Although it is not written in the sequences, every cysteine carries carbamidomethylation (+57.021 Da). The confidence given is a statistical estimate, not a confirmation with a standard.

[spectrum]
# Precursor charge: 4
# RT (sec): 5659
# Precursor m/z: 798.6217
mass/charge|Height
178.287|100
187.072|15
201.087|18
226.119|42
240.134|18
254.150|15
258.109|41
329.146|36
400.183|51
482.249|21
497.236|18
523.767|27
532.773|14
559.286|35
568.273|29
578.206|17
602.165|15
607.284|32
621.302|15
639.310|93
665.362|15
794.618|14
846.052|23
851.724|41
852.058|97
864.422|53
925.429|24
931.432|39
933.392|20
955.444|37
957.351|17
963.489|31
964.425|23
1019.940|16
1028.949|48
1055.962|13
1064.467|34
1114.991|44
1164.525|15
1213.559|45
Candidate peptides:
1) AAGEAPAAPQVTAEDASASLAELLNAGLGGSDNE plus an aluminium ion in place of three protons (+23.958 Da), site not determined [40%]
Assigned peaks: internal APA 240.134, internal AGE 258.109, b4 329.146, b5 400.183, b6 497.236, b7 568.273, y6 602.165, b8-H2O 621.302, b8 639.310, b10 864.422, y10 957.351, b11 963.489

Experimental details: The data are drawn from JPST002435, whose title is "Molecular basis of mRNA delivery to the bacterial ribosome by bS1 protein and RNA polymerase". The biological source of the sample is Escherichia coli. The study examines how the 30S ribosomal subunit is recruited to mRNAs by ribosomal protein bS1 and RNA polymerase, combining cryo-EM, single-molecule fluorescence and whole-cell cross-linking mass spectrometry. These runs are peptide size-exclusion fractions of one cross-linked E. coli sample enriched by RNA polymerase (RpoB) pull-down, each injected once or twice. Sample conditions: fraction: peptide SEC fraction 6. Enzyme: trypsin. The instrument in this experiment was Orbitrap Fusion Lumos; ions were fragmented by HCD.